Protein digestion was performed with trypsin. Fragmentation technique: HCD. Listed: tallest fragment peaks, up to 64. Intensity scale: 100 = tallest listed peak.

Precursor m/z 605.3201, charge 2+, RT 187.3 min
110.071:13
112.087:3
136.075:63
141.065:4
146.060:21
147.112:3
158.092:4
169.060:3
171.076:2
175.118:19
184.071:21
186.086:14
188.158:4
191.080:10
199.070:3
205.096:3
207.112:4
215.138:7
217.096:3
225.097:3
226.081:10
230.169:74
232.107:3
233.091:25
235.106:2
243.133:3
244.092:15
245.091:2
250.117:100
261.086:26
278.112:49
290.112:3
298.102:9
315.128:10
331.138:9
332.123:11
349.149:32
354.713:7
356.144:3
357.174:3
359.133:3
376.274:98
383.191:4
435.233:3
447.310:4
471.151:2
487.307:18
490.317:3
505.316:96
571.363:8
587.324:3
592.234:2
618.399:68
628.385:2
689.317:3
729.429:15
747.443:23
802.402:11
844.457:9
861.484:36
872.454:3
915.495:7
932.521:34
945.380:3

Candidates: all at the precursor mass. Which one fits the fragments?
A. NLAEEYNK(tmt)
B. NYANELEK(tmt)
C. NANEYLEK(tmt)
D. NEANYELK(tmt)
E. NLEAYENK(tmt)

B (NYANELEK(tmt)). The counts of b and y ions that match are 2 for A, 9 for B, 5 for C, 5 for D and 3 for E.

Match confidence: firm
Annotation:
250.12 a2
376.27 y1
505.32 y2
230.17 intact tag
618.40 y3
136.08 immonium Y
278.11 b2
861.48 y5
932.52 y6
349.15 b3
261.09 b2-NH3
747.44 y4
487.31 y2-H2O
729.43 y4-H2O
244.09 internal NE
186.09 internal AN
332.12 b3-NH3
226.08 internal NE-H2O
315.13 internal ANE
331.14 b3-H2O
844.46 y5-NH3
915.50 y6-NH3
215.14 internal EL-CO
207.11 internal YA-CO
158.09 internal AN-CO
243.13 internal EL
357.17 internal NEL
235.11 internal YA
592.23 b5